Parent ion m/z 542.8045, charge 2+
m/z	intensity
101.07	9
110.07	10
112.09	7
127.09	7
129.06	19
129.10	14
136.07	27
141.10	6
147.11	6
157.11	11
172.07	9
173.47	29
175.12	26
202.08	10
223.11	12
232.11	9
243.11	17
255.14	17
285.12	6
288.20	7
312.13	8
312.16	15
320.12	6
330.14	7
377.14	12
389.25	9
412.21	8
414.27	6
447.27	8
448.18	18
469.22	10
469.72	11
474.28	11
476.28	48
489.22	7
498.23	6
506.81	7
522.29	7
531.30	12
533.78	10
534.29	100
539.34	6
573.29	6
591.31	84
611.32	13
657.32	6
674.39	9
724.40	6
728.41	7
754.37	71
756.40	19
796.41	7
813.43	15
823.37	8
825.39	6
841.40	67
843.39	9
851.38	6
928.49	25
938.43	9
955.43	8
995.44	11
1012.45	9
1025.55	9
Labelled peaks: 175.12 [y1 +R] | 611.32 [y6] | 724.40 [y7 +I] | 928.49 [y9 +GF] | 474.28 [b4] | 531.30 [b5 +G] | 756.40 [b7 +PQ] | 813.43 [b8 +G] | 157.11 [y1-H2O] | 255.14 [y2-NH3] | 312.16 [y3-NH3] | 796.41 [b8-NH3] | 533.78 [p-H2O 2+] | 534.29 [p-NH3 2+] | 101.07 [imm. Q] | 112.09 [imm. R-NH3]
Sequence: RGFIGPQGPR
Estimated confidence: almost certain, 99%
PTMs: none
Calculated mass: 1083.5938 Da
Error: +0.6 ppm
Species: Labeo rohita
Observed mass: 1083.594 Da
Residues the ladder does not order: G2-F3, P6-Q7
Looks chimeric with: AGNSYDSTLR (2+, m/z 542.26): 129.06 [b2] | 243.11 [b3] | 288.20 [y2] | 330.14 [b4] | 389.25 [y3] | 476.28 [y4] | 591.31 [y5] | 754.37 [y6] | 841.40 [y7] | 955.43 [y8]

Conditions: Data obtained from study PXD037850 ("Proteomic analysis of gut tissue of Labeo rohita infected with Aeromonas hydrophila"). Taxonomy: Labeo rohita. Digestion enzyme: trypsin. MS2 spectra: HCD, acquired on Orbitrap Fusion.